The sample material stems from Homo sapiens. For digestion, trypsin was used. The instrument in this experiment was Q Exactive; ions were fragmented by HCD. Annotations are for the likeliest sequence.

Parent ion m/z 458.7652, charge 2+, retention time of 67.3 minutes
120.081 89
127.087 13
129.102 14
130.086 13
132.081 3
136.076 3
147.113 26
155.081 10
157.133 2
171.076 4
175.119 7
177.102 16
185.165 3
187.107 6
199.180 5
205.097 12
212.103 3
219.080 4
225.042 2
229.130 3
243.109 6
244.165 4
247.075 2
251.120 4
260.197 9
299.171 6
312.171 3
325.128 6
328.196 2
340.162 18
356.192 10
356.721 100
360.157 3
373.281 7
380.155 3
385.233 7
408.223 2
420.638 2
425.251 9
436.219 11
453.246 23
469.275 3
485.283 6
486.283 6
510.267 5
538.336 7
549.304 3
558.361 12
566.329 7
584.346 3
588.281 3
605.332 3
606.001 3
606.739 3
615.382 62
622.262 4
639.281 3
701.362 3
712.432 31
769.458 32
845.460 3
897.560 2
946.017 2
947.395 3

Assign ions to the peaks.
ion	m/z
y1	147.113
y2	260.197
y3	373.281
y5	558.361
y6	615.382
y7	712.432
y7^2	356.721
y8	769.458
y8^2	385.233
b2	205.097
y1-H2O	129.102
y1-NH3	130.086
a2	177.102
internal-GP-CO	127.087
internal-GP	155.081
internal-GPG	212.103
internal-GGQ	243.109
internal-GQL	299.171
internal-PGGQ	340.162
internal-GGQL	356.192
internal-PGGQL	453.246
internal-PGGQLI	566.329
F immonium	120.081

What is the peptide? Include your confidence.
- FGPGGQLIK, probability 99%

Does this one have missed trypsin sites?
Missed sites: 0.

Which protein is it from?
Protein transport protein Sec16A (SEC16A, O15027), residues 1454 to 1462.

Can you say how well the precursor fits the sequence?
Theory gives m/z 458.7662; the error is then -2.1 ppm.

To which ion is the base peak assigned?
Ion: y7^2. m/z: 356.721. Corresponds to the last 7 residues (PGGQLIK), charge 2+.